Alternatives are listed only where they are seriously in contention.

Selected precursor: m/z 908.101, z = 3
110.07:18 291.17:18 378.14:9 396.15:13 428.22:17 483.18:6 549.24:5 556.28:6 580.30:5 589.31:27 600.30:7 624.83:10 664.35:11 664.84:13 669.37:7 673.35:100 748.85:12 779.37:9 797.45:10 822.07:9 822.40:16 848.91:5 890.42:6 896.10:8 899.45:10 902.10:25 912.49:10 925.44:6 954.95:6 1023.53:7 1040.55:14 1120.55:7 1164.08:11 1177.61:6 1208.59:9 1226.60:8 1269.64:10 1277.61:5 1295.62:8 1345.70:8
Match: EEHSSKVQTSLC[Trioxidation]PAHQDKLQHGSK, 0.90
Mods: trioxidation on C12; Chemical formula: C111H180N36O42S; Calculated mass: 2721.2777 Da; Matched intensity: 88%; Bonds covered: 15 of 23; From protein: Semenogelin-1 (SEMG1, P04279); Organism: Homo sapiens; Stretches of unproven order: S5-Q8, S10-L11, D17-K18, G22-K24
Fragment annotation: imm H at 110.07 | y3 at 291.17 | b3-H2O at 378.14 | b3 at 396.15 | y4 at 428.22 | b4 at 483.18 | internal PAHQD at 549.24 | y5 at 556.28 | y10-H2O 2+ at 580.30 | y10 2+ at 589.31 | y11 2+ at 624.83 | y12-H2O 2+ at 664.35 | y12-NH3 2+ at 664.84 | y6 at 669.37 | y12 2+ at 673.35 | y13 2+ at 748.85 | b7-H2O at 779.37 | y22 3+ at 822.07 | y22 3+ isotope at 822.40 | y15 2+ at 848.91 | y16-H2O 2+ at 890.42 | precursor-H2O 3+ at 902.10 | y8 at 912.49 | b8 at 925.44 | y17-NH3 2+ at 954.95 | y9-NH3 at 1023.53 | y9 at 1040.55 | y20 2+ at 1120.55 | y21 2+ at 1164.08 | y10 at 1177.61 | b11-H2O at 1208.59 | b11 at 1226.60 | y12 at 1345.70

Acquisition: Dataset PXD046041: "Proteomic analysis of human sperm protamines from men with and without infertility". The sample is from Homo sapiens. Recorded for this sample: material: sperm; extract: acid-extracted protamines, gel bands of protamine 1 and 2. Digestion of the proteins employed trypsin. Recorded on Orbitrap Fusion Lumos.